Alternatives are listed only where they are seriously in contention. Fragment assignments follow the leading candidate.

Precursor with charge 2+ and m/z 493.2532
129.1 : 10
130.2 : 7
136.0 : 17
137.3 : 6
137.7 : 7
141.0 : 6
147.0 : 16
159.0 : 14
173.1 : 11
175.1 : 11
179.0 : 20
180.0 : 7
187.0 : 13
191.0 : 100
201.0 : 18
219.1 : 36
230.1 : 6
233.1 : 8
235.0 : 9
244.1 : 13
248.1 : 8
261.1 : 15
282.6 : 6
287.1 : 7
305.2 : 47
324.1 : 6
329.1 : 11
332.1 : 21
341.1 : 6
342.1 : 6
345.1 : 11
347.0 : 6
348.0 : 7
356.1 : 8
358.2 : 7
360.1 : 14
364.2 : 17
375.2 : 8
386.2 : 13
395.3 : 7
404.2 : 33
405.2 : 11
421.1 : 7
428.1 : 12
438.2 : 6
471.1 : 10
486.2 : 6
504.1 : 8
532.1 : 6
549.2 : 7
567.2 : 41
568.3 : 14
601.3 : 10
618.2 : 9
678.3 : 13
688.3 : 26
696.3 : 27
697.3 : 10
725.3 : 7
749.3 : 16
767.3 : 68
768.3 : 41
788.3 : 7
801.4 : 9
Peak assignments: 147.0 y1 | 248.1 y2 | 305.2 y3 | 404.2 y4 | 567.2 y5 | 696.3 y6 | 767.3 y7 | 219.1 b2 | 129.1 y1-H2O | 230.1 y2-H2O | 287.1 y3-H2O | 386.2 y4-H2O | 549.2 y5-H2O | 678.3 y6-H2O | 201.0 b2-H2O | 191.0 a2 | 136.0 imm(Y) | 405.2 y4 M+1 | 568.3 y5 M+1 | 697.3 y6 M+1 | 768.3 y7 M+1
Peptide: AFAEYVGTK (near certain, 99%)
Molecular formula: C46H68N10O14
Calculated mass: 984.4916 Da
Precursor mass error: +0.2 ppm
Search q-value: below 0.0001
From protein: DegT/DnrJ/EryC1/StrS aminotransferase (Tery_4955, Q10V55)
Protein positions: 47-55
Taxon: Trichodesmium erythraeum
Neutral mass: 984.492 Da
Stretches of unproven order: A1-F2

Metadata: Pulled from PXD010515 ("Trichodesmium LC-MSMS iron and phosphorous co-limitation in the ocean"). In terms of species, the sample is from Trichodesmium erythraeum IMS101. Sample details: strain: IMS101. Proteins were digested with trypsin. Spectrometer: Orbitrap Fusion. Fragment m/z values are accurate only to about 0.5.